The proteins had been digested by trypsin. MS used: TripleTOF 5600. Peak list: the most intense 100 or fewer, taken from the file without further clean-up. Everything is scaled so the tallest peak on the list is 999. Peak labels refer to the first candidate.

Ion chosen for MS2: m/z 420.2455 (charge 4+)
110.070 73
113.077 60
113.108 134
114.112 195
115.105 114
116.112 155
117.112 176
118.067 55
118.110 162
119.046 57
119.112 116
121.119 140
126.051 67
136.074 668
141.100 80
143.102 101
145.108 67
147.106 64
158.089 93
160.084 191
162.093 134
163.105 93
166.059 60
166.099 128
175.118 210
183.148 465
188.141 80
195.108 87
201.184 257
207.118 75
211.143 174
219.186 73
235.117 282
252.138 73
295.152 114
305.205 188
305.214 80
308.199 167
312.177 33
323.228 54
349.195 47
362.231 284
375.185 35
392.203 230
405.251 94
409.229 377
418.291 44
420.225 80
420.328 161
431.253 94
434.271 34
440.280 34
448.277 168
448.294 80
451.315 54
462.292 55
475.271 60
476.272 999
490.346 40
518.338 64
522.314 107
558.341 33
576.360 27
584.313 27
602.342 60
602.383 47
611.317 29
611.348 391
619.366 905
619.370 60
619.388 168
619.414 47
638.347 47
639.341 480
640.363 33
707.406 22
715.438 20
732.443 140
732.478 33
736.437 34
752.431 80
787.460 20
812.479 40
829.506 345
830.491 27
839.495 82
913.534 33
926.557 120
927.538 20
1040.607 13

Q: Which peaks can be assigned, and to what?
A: H immonium 110.070, tag reporter 113.108, tag reporter 114.112, tag reporter 115.105, tag reporter 116.112, tag reporter 117.112, tag reporter 118.110, tag reporter 119.112, tag reporter 121.119, Y immonium 136.074, y1-NH3 158.089, y1 175.118, internal LP-CO 183.148, internal LP 211.143, internal PH 235.117, y2-NH3 295.152, cleaved tag 305.214, internal LPP 308.199, y2 312.177, b1 362.231, y3-NH3 392.203, internal PPLP 405.251, y3 409.229, a2 448.277, b2 476.272, y4 522.314, y5-NH3 602.342, a3 611.348, y5 619.366, b3 639.341, y6-NH3 715.438, y6 732.443, b4 752.431, y7-NH3 812.479, y7 829.506, y8 926.557

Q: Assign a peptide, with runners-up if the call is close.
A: (itraq8)-GNYLPPLPLPHR
Match confidence: confident

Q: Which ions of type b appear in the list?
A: b1, b2, b3 and b4.